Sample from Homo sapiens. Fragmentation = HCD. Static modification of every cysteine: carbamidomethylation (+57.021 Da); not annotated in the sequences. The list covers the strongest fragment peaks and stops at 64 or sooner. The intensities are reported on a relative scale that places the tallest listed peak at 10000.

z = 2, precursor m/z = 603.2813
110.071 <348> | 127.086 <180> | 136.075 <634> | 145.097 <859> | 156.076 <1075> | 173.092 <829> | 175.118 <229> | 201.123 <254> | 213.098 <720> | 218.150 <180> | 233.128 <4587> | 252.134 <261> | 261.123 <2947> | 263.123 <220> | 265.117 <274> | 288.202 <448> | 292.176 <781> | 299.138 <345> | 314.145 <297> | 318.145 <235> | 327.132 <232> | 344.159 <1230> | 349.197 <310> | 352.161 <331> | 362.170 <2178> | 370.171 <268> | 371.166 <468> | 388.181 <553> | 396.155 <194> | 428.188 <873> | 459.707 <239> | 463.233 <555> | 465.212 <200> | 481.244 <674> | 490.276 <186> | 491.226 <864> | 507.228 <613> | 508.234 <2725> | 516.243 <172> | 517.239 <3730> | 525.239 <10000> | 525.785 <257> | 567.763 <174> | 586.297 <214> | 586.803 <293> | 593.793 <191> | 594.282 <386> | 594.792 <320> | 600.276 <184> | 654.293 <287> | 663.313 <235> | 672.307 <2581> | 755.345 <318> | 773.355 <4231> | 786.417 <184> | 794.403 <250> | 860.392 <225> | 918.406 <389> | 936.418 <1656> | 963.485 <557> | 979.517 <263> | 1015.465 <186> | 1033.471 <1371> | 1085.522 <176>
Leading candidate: ATPYTFPGGTGH, very high, 99%
Mods: none | Molecular formula: C55H76N14O17 | Monoisotopic mass: 1204.5513 Da | Mass error: -2.7 ppm | Explained intensity: 83% | Backbone bonds with an ion: 11 of 11 | Taxon: Homo sapiens | Neutral mass: 1204.548 Da
Annotated peaks: imm H 110.071, imm Y 136.075, a2+ 145.097, y1+ 156.076, b2+ 173.092, y2+ 213.098, internal-PY-CO 233.128, b3-H2O+ 252.134, internal-PY 261.123, y6++ 263.123, internal-YT 265.117, y3+ 314.145, internal-TPY-H2O 344.159, internal-TPY 362.170, internal-PGGTG 370.171, y4+ 371.166, y5+ 428.188, y9-H2O++ 459.707, y6-H2O+ 507.228, y10-H2O++ 508.234, b5-H2O+ 516.243, y10++ 517.239, y6+ 525.239, y11++ 567.763, prec-H2O++ 594.282, y7-H2O+ 654.293, b6-H2O+ 663.313, y7+ 672.307, y8-H2O+ 755.345, y8+ 773.355, y9-H2O+ 918.406, y9+ 936.418, y10-H2O+ 1015.465, y10+ 1033.471